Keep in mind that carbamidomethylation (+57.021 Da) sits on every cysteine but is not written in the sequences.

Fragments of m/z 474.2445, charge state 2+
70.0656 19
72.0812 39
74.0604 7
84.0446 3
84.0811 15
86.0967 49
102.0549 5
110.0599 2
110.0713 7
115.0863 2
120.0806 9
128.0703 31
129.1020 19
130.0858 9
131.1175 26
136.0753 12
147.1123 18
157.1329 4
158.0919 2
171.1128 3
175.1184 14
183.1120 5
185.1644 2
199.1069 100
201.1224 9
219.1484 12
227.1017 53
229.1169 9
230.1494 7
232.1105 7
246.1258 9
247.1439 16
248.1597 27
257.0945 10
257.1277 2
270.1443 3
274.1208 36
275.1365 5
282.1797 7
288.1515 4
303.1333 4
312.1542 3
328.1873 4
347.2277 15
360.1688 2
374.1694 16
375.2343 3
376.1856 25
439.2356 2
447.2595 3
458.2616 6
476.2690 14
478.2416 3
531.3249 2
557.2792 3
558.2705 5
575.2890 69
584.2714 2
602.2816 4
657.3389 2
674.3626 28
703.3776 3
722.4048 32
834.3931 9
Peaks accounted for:
* 175.1184 = y1
* 478.2416 = y4
* 575.2890 = y5
* 288.1515 = y5 2+
* 674.3626 = y6
* 834.3931 = y7
* 274.1208 = b2
* 158.0919 = y1-NH3
* 360.1688 = y3-NH3
* 557.2792 = y5-H2O
* 558.2705 = y5-NH3
* 657.3389 = y6-NH3
* 246.1258 = a2
* 270.1443 = internal PTA
* 70.0656 = immonium P
* 72.0812 = immonium V
* 74.0604 = immonium T
* 86.0967 = immonium L/I
Assignment: LCVPTAMR
Chance of being right: 0.99
Next best: none
PTMs: only the fixed ones
Molecular formula: C39H70N12O11S2
Share of listed intensity explained: 34%
Order taken from the database: T5-M7

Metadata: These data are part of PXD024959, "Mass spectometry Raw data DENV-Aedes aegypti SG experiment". Species in the dataset: Aedes aegypti and Dengue virus. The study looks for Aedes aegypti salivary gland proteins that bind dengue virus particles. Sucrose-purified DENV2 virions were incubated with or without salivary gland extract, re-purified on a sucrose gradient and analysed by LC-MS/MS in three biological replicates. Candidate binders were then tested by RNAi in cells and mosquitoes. Protease used: trypsin.